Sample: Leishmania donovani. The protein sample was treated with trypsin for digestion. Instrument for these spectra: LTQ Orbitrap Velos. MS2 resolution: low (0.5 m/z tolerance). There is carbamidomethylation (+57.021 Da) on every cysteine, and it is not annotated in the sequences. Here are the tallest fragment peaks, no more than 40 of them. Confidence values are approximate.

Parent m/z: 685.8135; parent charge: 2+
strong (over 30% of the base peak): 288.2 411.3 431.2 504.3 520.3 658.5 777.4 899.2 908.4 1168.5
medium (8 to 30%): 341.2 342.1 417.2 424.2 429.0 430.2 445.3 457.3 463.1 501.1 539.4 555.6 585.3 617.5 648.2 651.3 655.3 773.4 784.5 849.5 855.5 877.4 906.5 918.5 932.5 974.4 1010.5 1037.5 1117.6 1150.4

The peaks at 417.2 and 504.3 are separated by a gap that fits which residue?
Peak-to-peak difference 87.1; matches serine (S), residue mass 87.0.

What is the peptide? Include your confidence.
TTMEMCLSELR (prob. 99%)

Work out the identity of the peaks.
{"y2": 288.2, "y3": 417.2, "b4": 463.1, "y4": 504.3, "y5": 617.5, "y6": 777.4, "y7": 908.4, "y8": 1037.5, "y9": 1168.5}

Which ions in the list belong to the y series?
y2, y3, y4, y5, y6, y7, y8 and y9.

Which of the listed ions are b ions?
b4.